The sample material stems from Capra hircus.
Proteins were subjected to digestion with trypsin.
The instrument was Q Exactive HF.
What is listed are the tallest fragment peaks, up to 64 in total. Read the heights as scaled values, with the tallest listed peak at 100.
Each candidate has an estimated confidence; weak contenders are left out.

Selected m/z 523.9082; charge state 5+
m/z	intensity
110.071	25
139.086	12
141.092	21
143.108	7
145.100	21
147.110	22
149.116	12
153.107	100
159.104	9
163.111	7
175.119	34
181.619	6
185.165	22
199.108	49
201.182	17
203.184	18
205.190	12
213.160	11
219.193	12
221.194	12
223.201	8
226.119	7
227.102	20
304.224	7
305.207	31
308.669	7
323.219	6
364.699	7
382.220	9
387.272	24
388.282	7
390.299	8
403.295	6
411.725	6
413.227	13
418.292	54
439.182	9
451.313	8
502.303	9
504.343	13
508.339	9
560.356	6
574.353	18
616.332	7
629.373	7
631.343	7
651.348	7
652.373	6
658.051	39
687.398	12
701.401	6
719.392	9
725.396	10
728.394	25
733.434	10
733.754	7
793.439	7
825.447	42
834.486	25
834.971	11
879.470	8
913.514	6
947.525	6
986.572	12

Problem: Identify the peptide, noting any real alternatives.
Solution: (+304.21)-IPEPQRPHVK(+304.21)PPEDIVR (0.99)

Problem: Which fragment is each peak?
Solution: y_1+ 175.12, y_3+ 387.27, y_4+ 502.30, y_5+ 631.34, y_6+ 728.39, y_6++ 364.70, y_7+ 825.45, y_7++ 413.23, y_8++ 629.37, y_14++ 986.57, y_14+++ 658.05, b_1+ 418.29, a_1+ 390.30, int. PQR 382.22, int. PPED 439.18, int. PQRPH 616.33, imm H 110.07

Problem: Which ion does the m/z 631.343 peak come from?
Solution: m/z 631.343 is assigned as y_5+, that is, the last 5 residues (EDIVR), charge 1+.

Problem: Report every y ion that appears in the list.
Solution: y1, y3, y4, y5, y6, y7, y8 and y14.